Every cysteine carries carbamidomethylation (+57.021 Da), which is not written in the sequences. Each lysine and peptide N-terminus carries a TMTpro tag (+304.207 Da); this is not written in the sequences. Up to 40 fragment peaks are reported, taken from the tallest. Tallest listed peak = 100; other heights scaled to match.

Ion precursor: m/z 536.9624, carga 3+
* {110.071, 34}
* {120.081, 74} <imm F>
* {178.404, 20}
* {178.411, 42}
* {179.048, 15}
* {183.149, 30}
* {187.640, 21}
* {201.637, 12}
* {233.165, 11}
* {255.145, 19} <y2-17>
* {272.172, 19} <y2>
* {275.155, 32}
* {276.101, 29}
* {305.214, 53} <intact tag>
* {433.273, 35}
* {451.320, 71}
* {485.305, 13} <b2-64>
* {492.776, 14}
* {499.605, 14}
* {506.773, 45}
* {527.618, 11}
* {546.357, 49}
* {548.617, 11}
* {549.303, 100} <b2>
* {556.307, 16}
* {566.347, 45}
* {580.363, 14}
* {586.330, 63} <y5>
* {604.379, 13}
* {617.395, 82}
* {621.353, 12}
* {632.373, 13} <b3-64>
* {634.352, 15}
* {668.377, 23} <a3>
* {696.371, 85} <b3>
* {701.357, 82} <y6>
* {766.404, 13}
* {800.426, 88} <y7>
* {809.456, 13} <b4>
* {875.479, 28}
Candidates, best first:
1) PM[+15.9949]FIVN[+0.9840]TNVPR (0.98)
Modified residues: oxidation on M2 and deamidation on N6 | Calculated mass: 1607.8666 Da | Mass error: -0.8 ppm | Backbone bonds with an ion: 6 of 10 | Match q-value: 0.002

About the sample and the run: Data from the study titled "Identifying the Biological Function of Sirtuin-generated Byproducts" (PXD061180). Sampled organism(s): Homo sapiens. The sample: strain: HCT116; material: cell lysate; extract: soluble fraction after 48-58 °C heat gradient; multiplexed treatments: water control, O-acetyl-ADP-ribose, ADP-ribose, nicotinamide, NAD, AMP (1 mM each). enzyme=trypsin. The instrument in this experiment was Orbitrap Fusion Lumos; ions were fragmented by HCD.